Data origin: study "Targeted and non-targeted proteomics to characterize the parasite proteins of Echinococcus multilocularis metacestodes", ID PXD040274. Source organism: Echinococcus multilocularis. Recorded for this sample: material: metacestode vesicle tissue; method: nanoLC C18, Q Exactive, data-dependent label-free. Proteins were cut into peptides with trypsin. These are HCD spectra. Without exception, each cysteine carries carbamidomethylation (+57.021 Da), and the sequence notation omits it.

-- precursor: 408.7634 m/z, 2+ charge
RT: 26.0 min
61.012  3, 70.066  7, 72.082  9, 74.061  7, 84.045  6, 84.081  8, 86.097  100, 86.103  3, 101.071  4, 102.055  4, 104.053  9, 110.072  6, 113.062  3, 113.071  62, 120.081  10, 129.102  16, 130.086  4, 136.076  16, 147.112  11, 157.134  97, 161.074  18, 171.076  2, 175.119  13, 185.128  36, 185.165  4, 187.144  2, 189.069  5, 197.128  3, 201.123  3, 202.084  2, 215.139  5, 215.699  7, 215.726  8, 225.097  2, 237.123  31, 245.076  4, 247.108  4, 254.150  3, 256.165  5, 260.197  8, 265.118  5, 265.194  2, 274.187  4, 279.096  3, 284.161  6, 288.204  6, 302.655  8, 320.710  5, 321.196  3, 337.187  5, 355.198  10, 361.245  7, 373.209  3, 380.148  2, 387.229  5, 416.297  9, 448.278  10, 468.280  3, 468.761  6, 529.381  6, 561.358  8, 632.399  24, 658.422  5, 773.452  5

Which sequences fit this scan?
ALALSTLK
Conf.: 0.99

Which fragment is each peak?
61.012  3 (n/a), 70.066  7 (n/a), 72.082  9 (n/a), 74.061  7 (imm(T)), 84.045  6 (n/a), 84.081  8 (imm(K-NH3)), 86.097  100 (imm(L/I)), 86.103  3 (n/a), 101.071  4 (n/a), 102.055  4 (n/a), 104.053  9 (n/a), 110.072  6 (n/a), 113.062  3 (n/a), 113.071  62 (n/a), 120.081  10 (n/a), 129.102  16 (y1-H2O), 130.086  4 (y1-NH3), 136.076  16 (n/a), 147.112  11 (y1), 157.134  97 (a2), 161.074  18 (n/a), 171.076  2 (n/a), 175.119  13 (n/a), 185.128  36 (b2), 185.165  4 (n/a), 187.144  2 (int. TL-CO), 189.069  5 (n/a), 197.128  3 (int. TL-H2O), 201.123  3 (int. LS), 202.084  2 (n/a), 215.139  5 (int. TL), 215.699  7 (n/a), 215.726  8 (n/a), 225.097  2 (n/a), 237.123  31 (n/a), 245.076  4 (n/a), 247.108  4 (n/a), 254.150  3 (n/a), 256.165  5 (b3), 260.197  8 (y2), 265.118  5 (n/a), 265.194  2 (n/a), 274.187  4 (n/a), 279.096  3 (n/a), 284.161  6 (n/a), 288.204  6 (n/a), 302.655  8 (n/a), 320.710  5 (n/a), 321.196  3 (n/a), 337.187  5 (n/a), 355.198  10 (n/a), 361.245  7 (y3), 373.209  3 (int. ALST), 380.148  2 (n/a), 387.229  5 (n/a), 416.297  9 (n/a), 448.278  10 (y4), 468.280  3 (n/a), 468.761  6 (n/a), 529.381  6 (n/a), 561.358  8 (y5), 632.399  24 (y6), 658.422  5 (n/a), 773.452  5 (n/a)
Likely co-fragmented peptide: GMTYDEIKIR (3+), giving y1 (175.119), b2 (189.069), y2 (288.204), y3 (416.297), y4 (529.381), y5 (658.422), y6 (773.452)